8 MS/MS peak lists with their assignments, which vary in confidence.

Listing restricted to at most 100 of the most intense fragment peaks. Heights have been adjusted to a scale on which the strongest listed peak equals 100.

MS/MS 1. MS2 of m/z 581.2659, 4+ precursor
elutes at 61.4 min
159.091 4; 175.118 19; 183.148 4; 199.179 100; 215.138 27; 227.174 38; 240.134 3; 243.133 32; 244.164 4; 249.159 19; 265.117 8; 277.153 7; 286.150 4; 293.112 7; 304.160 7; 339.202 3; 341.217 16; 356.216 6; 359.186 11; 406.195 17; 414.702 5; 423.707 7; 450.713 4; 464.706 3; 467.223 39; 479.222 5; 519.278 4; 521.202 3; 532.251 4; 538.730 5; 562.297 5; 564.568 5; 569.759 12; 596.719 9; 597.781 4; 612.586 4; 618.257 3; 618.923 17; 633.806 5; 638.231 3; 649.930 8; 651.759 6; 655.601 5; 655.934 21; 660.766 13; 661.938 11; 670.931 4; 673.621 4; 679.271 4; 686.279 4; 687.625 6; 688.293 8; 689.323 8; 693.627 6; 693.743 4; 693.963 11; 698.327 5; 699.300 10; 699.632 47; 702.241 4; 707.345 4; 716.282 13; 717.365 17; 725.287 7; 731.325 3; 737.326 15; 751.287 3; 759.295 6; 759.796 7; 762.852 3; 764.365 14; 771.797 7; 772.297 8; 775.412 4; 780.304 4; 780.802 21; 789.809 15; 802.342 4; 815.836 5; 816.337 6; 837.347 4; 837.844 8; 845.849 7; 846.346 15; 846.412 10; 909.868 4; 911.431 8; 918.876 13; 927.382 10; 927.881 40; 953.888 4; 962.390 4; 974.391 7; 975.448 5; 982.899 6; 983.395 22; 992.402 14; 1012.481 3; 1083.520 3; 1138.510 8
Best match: LLLEYLEEKYEEHLYER + an iron(III) ion in place of three protons (+52.911 Da) (site open)
Estimated confidence: 0.90
Ions assigned: 175.12 [y1], 199.18 [a2], 227.17 [b2], 286.15 [y2-H2O], 304.16 [y2], 356.22 [int LLE], 359.19 [y5++], 406.20 [int LEY], 414.70 [y6-H2O++], 423.71 [y6++], 467.22 [y3], 479.22 [y7-H2O++], 519.28 [int LLEY], 562.30 [y4-H2O], 569.76 [y8++], 633.81 [y9++], 689.32 [y10-H2O++], 698.33 [y10++], 699.30 [y15+++], 717.37 [y5], 780.30 [y11-H2O++], 845.85 [y12++], 846.41 [y6], 927.38 [y13++], 975.45 [y7], 982.90 [y14-H2O++], 1138.51 [y8]

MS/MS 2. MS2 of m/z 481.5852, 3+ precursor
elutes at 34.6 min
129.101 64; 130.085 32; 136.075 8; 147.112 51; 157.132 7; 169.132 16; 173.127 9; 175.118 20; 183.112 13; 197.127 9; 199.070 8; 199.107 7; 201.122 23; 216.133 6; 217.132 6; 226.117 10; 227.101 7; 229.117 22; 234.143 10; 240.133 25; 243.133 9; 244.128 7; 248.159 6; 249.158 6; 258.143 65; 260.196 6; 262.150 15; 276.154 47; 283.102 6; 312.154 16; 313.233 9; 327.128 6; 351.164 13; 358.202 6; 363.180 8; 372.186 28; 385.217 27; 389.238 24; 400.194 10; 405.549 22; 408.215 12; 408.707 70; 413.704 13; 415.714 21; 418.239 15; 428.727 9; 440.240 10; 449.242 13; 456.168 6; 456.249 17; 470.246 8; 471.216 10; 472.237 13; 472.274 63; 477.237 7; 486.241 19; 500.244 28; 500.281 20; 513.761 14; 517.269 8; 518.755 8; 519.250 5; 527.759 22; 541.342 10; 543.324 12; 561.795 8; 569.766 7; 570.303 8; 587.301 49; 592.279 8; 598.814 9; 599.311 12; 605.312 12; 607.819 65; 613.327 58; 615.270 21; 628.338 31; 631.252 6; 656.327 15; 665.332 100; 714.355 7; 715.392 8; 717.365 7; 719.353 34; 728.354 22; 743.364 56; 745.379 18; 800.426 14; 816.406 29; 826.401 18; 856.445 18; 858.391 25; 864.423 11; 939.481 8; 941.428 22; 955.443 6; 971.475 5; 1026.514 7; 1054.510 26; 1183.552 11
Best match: LDLRDDKDT(-h2o)IEK
Estimated confidence: 0.90
Ions assigned: 129.10 [y1-H2O], 130.09 [y1-NH3], 147.11 [y1], 169.13 [int T(-h2o)I-CO], 197.13 [int T(-h2o)I], 199.07 [int DT(-h2o)], 201.12 [a2], 216.13 [int DK-CO], 229.12 [b2], 243.13 [int IE], 244.13 [int DK], 258.14 [y2-H2O], 276.15 [y2], 312.15 [int DT(-h2o)I], 358.20 [y6++], 385.22 [int DLR], 389.24 [y3], 405.55 [y10+++], 415.71 [y7++], 428.73 [b7++], 472.27 [y4], 477.24 [b8-H2O++], 486.24 [b8++], 500.24 [int DLRD], 518.76 [b9-H2O++], 519.25 [b9-NH3++], 527.76 [b9++], 587.30 [y5], 598.81 [y10-H2O++], 599.31 [y10-NH3++], 607.82 [y10++], 613.33 [b5], 656.33 [y11-H2O++], 665.33 [y11++], 715.39 [y6], 728.35 [b6], 856.45 [b7], 971.48 [b8], 1026.51 [a9], 1054.51 [b9]

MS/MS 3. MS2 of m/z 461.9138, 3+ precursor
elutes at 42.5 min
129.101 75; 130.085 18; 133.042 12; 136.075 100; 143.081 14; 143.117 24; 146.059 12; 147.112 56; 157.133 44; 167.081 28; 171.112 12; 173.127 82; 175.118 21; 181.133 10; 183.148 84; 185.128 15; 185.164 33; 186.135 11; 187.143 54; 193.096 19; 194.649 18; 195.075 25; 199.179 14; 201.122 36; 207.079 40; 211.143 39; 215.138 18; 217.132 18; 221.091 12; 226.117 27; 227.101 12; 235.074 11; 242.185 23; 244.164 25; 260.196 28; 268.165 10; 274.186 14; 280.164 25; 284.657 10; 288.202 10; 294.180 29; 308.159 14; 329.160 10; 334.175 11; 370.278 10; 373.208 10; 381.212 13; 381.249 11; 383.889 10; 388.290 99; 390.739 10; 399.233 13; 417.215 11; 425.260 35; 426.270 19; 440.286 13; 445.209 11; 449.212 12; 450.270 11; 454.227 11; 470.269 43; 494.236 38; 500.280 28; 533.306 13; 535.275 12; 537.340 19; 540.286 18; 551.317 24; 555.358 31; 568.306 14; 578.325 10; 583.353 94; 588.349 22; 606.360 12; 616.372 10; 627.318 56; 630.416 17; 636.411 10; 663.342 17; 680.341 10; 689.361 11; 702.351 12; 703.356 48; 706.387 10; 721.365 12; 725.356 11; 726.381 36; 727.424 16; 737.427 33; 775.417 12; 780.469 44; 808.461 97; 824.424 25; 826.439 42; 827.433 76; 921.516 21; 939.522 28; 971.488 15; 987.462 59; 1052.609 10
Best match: M(ox)SPILGYW(diox)KIK
Estimated confidence: 0.90
Ions assigned: 129.10 [y1-H2O], 130.09 [y1-NH3], 136.08 [immonium Y], 147.11 [y1], 186.14 [y3-NH3++], 194.65 [y3++], 207.08 [a2], 235.07 [b2], 242.19 [y2-H2O], 260.20 [y2], 334.18 [int LGY], 370.28 [y3-H2O], 381.21 [b4-CH4SO], 381.25 [int PILG], 383.89 [y9+++], 388.29 [y3], 417.22 [a4], 445.21 [b4], 470.27 [y7++], 540.29 [b5-H2O], 551.32 [b6-CH4SO], 588.35 [y4-H2O], 606.36 [y4], 826.44 [y6], 939.52 [y7], 1052.61 [y8]

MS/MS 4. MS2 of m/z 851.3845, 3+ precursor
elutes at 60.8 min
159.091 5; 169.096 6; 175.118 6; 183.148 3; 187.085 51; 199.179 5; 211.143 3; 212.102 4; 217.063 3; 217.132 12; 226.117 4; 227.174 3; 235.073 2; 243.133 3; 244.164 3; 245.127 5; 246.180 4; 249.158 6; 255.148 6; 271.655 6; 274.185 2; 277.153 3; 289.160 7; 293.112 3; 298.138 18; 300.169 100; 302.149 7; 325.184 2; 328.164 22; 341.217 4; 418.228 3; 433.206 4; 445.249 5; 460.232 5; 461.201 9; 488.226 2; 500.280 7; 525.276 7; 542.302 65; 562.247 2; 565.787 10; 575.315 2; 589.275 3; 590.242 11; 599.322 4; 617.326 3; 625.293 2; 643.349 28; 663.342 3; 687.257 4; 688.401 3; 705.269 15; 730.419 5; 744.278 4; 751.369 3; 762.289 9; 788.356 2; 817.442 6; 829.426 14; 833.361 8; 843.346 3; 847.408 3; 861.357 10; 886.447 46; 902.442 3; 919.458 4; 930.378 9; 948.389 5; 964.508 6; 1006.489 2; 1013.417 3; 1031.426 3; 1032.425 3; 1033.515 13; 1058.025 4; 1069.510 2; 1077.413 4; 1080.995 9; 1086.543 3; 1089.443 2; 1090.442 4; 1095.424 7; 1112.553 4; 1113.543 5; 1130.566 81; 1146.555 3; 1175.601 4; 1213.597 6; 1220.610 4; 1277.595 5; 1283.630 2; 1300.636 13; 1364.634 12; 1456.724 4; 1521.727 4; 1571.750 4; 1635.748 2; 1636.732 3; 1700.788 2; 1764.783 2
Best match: (fo)-WLPAEYEDGVSM(ox)PFGWTPGVNR
Estimated confidence: 0.75
Ions assigned: 159.09 [immonium W], 169.10 [int PA], 175.12 [y1], 183.15 [int LP-CO], 187.09 [a1], 211.14 [int LP], 217.06 [int SM(ox)-H2O], 217.13 [int PF-CO], 235.07 [int SM(ox)], 245.13 [int PF], 271.66 [y5++], 289.16 [y2], 293.11 [int EY], 298.14 [int PAE], 300.17 [a2], 302.15 [int PFG], 328.16 [b2], 445.25 [y4], 461.20 [int PAEY], 488.23 [int PFGW], 525.28 [y5-NH3], 542.30 [y5], 565.79 [y10++], 589.28 [int PFGWT], 590.24 [int PAEYE], 625.29 [b5], 643.35 [y6], 705.27 [int PAEYED], 788.36 [b6], 829.43 [y7], 886.45 [y8], 1032.43 [b8], 1033.52 [y9], 1089.44 [b9], 1112.55 [y10-H2O], 1113.54 [y10-NH3], 1130.57 [y10], 1213.60 [y11-CH4SO], 1277.60 [y11], 1300.64 [y12-CH4SO], 1364.63 [y12], 1456.72 [y14-CH4SO], 1571.75 [y15-CH4SO], 1635.75 [y15], 1700.79 [y16-CH4SO], 1764.78 [y16]

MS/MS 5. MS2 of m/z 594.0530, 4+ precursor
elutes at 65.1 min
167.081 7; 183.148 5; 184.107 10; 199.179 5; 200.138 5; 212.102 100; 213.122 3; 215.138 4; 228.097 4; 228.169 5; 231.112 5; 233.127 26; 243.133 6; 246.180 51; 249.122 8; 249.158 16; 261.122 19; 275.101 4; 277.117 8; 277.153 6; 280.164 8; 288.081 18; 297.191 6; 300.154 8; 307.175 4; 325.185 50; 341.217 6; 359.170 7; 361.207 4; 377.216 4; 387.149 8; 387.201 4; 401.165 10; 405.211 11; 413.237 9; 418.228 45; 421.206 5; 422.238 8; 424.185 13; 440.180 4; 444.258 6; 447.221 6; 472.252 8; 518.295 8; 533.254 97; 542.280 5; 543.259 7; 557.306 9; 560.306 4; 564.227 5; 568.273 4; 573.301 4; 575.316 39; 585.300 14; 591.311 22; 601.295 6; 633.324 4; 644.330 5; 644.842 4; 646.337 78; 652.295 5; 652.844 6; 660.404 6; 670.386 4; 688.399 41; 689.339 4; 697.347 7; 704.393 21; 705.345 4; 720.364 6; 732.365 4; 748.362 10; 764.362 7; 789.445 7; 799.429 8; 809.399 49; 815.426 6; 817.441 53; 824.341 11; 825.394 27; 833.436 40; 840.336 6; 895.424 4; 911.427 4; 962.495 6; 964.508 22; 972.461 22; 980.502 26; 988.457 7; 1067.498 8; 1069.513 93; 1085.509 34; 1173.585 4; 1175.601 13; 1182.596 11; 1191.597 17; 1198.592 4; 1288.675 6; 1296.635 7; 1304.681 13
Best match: KFELGLEFP(ox)NLPYYIDGDVK
Estimated confidence: 0.45
Could also be: KFELGLEFPNLP(ox)YYIDGDVK, 0.10
Ions assigned (first sequence): 215.14 [int EL-CO], 228.10 [int P(ox)N], 228.17 [y2-H2O], 233.13 [int FP(ox)-CO], 243.13 [int EL], 246.18 [y2], 249.12 [int FE-CO], 249.16 [int YI-CO], 261.12 [int FP(ox)], 277.12 [int FE], 277.15 [int YI], 288.08 [int DGD], 300.15 [int ELG], 325.19 [int NLP], 361.21 [y3], 377.22 [a3], 387.15 [int DGDV], 387.20 [b3-H2O], 401.17 [int IDGD], 405.21 [b3], 413.24 [int ELGL], 418.23 [y4], 424.19 [int PYY], 447.22 [int FELG], 518.30 [b4], 533.25 [y5], 557.31 [b5-H2O], 575.32 [b5], 601.30 [int P(ox)NLPY], 644.33 [b11-NH3++], 646.34 [y6], 652.30 [int PYYID], 652.84 [b11++], 660.40 [a6], 670.39 [b6-H2O], 688.40 [b6], 705.35 [y12++], 764.36 [int P(ox)NLPYY], 789.45 [a7], 799.43 [b7-H2O], 809.40 [y7], 817.44 [b7], 964.51 [b8], 972.46 [y8], 1069.51 [y9], 1173.59 [b10-H2O], 1182.60 [y10], 1191.60 [b10], 1296.64 [y11], 1304.68 [b11]

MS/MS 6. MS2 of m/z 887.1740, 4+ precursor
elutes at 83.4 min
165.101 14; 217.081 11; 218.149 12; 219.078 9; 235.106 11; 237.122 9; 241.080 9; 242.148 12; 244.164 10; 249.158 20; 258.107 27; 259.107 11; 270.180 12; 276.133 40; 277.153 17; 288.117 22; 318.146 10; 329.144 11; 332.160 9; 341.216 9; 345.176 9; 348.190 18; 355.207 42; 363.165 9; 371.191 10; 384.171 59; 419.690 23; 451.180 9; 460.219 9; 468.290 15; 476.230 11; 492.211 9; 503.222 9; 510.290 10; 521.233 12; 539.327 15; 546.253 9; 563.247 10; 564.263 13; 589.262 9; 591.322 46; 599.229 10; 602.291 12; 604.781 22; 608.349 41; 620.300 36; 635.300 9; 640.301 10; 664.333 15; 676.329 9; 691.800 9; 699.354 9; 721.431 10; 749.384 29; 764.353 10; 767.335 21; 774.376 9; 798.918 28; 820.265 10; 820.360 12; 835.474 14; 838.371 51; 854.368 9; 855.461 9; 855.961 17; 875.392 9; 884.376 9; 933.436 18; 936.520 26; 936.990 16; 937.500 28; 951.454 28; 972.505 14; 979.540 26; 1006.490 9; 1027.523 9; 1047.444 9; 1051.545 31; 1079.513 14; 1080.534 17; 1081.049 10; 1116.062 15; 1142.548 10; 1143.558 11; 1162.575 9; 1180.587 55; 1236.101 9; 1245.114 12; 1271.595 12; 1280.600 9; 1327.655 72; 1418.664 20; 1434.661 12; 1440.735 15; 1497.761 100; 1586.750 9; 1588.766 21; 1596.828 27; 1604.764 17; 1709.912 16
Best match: none found

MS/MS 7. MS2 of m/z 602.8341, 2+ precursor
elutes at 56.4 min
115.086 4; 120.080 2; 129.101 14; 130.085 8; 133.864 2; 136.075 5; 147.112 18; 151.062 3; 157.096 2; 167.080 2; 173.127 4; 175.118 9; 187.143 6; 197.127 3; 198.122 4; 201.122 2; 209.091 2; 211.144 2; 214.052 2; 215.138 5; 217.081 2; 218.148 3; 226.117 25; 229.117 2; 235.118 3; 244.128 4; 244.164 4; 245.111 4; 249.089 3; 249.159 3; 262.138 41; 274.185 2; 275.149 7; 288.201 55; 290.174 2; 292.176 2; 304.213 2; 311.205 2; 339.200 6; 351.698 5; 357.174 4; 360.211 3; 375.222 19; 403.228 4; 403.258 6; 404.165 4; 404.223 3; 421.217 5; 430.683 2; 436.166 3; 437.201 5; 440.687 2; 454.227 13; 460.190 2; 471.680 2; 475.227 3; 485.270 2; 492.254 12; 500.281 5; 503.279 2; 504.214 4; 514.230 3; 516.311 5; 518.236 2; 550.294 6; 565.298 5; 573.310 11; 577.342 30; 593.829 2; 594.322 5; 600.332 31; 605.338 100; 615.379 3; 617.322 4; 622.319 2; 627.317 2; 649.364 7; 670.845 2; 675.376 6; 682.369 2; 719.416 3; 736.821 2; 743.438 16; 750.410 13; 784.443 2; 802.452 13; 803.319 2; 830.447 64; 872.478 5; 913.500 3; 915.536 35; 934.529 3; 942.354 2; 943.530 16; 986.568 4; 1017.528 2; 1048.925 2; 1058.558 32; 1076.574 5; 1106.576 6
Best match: none found

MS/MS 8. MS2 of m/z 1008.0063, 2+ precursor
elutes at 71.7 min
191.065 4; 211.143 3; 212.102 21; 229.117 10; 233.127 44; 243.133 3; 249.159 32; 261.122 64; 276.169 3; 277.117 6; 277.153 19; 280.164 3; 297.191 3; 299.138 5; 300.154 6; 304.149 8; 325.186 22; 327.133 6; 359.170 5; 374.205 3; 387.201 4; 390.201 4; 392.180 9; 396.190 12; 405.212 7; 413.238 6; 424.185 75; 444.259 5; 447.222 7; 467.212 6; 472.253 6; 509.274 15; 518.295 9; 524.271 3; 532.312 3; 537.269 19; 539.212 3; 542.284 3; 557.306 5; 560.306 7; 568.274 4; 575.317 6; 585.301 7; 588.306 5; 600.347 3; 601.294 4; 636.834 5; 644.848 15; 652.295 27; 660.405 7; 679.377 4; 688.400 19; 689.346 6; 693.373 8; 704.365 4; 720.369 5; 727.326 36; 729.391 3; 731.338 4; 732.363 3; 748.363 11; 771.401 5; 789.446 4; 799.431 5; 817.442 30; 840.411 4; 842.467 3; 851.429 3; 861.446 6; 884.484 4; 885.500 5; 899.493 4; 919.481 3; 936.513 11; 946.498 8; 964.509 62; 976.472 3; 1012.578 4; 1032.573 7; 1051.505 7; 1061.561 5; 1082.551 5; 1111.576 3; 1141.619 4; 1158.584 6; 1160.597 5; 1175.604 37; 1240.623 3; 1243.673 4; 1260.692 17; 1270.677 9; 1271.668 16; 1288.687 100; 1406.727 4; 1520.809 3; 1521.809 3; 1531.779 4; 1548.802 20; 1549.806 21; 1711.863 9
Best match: KFELGLEFPNLPYYIDG
Estimated confidence: 0.99
Ions assigned: 191.07 [y2], 211.14 [int LP], 212.10 [int PN], 229.12 [int ID], 233.13 [int PY-CO], 243.13 [int EL], 249.16 [int YI-CO], 261.12 [int PY], 276.17 [b2], 277.12 [int FE], 277.15 [int YI], 299.14 [int YY-CO], 300.15 [int ELG], 304.15 [y3], 325.19 [int PNL], 327.13 [int YY], 359.17 [int FPN], 374.21 [int LPY], 387.20 [b3-H2O], 390.20 [int FEL], 392.18 [int YID], 405.21 [b3], 413.24 [int ELGL], 424.19 [int PYY], 447.22 [int FELG], 467.21 [y4], 472.25 [int FPNL], 518.30 [b4], 537.27 [int LPYY], 557.31 [b5-H2O], 575.32 [b5], 585.30 [int PNLPY], 588.31 [b10++], 644.85 [b11++], 652.30 [int PYYID], 660.41 [a6], 688.40 [b6], 693.37 [b12++], 727.33 [y6], 748.36 [int PNLPYY], 789.45 [a7], 799.43 [b7-H2O], 817.44 [b7], 840.41 [y7], 936.51 [a8], 946.50 [b8-H2O], 964.51 [b8], 1051.51 [y9], 1061.56 [b9], 1158.58 [b10-NH3], 1175.60 [b10], 1260.69 [a11], 1270.68 [b11-H2O], 1271.67 [b11-NH3], 1288.69 [b11], 1520.81 [a13], 1521.81 [a13 iso1], 1531.78 [b13-NH3], 1548.80 [b13], 1549.81 [b13 iso1], 1711.86 [b14]

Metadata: The origin of the sample is Mus musculus. The study asks how the Rac-GEF Tiam1 controls neutrophil adhesion, migration and effector responses. Proteins binding nucleotide-free GST-Rac1-G15A were pulled down from fMLP-stimulated wild type and Tiam1 knockout mouse neutrophils and identified by mass spectrometry. Proteins were proteolysed with trypsin. Peptides were fragmented with HCD and the spectra were recorded on Orbitrap Fusion Lumos.